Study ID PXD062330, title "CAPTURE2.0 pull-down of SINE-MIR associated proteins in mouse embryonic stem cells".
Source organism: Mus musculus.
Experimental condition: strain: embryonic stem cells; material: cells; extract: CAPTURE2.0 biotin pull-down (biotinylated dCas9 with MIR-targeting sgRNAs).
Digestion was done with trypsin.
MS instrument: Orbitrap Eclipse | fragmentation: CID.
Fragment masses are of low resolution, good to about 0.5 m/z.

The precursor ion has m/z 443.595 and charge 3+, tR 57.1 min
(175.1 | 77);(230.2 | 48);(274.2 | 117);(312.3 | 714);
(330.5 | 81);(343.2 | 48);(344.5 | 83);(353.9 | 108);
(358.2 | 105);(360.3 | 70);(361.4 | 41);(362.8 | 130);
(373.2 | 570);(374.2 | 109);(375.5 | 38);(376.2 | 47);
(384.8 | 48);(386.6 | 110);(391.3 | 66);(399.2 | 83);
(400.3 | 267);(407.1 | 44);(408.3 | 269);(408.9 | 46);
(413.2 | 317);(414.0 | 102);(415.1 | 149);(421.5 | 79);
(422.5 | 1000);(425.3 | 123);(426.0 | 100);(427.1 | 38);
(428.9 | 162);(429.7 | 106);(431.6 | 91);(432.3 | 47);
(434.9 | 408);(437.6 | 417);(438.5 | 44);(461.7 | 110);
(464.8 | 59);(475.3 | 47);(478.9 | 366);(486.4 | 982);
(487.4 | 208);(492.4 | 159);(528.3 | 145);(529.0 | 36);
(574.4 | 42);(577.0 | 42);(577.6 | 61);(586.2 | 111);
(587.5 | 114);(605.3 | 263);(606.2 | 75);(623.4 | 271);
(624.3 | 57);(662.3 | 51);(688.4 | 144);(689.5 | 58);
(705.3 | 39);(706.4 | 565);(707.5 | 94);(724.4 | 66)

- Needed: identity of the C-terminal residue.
  R (arginine).

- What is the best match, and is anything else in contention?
  [TMT6plex]-MMLTHLVVR - 0.90 / [TMT6plex]-GVAGESLLTPR - 0.05

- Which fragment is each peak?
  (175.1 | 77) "y1";(230.2 | 48) "unassigned";(274.2 | 117) "y2";(312.3 | 714) "y5(2+)";
(330.5 | 81) "unassigned";(343.2 | 48) "unassigned";(344.5 | 83) "unassigned";(353.9 | 108) "b4(2+) or y6-18(2+)";
(358.2 | 105) "unassigned";(360.3 | 70) "unassigned";(361.4 | 41) "unassigned";(362.8 | 130) "y6(2+)";
(373.2 | 570) "y3";(374.2 | 109) "y3 iso1";(375.5 | 38) "unassigned";(376.2 | 47) "unassigned";
(384.8 | 48) "unassigned";(386.6 | 110) "unassigned";(391.3 | 66) "unassigned";(399.2 | 83) "unassigned";
(400.3 | 267) "unassigned";(407.1 | 44) "unassigned";(408.3 | 269) "unassigned";(408.9 | 46) "unassigned";
(413.2 | 317) "b5-18(2+)";(414.0 | 102) "unassigned";(415.1 | 149) "unassigned";(421.5 | 79) "unassigned";
(422.5 | 1000) "b5(2+)";(425.3 | 123) "unassigned";(426.0 | 100) "unassigned";(427.1 | 38) "unassigned";
(428.9 | 162) "unassigned";(429.7 | 106) "unassigned";(431.6 | 91) "unassigned";(432.3 | 47) "unassigned";
(434.9 | 408) "unassigned";(437.6 | 417) "parent-18(3+)";(438.5 | 44) "unassigned";(461.7 | 110) "unassigned";
(464.8 | 59) "unassigned";(475.3 | 47) "unassigned";(478.9 | 366) "b6(2+)";(486.4 | 982) "y4";
(487.4 | 208) "y4 iso1";(492.4 | 159) "b2";(528.3 | 145) "b7(2+)";(529.0 | 36) "unassigned";
(574.4 | 42) "unassigned";(577.0 | 42) "unassigned";(577.6 | 61) "unassigned";(586.2 | 111) "unassigned";
(587.5 | 114) "unassigned";(605.3 | 263) "b3";(606.2 | 75) "b3 iso1";(623.4 | 271) "y5";
(624.3 | 57) "y5 iso1";(662.3 | 51) "unassigned";(688.4 | 144) "b4-18";(689.5 | 58) "b4-18 iso1";
(705.3 | 39) "unassigned";(706.4 | 565) "b4";(707.5 | 94) "b4 iso1";(724.4 | 66) "y6"

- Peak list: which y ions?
  y1, y2, y3, y4, y5 and y6.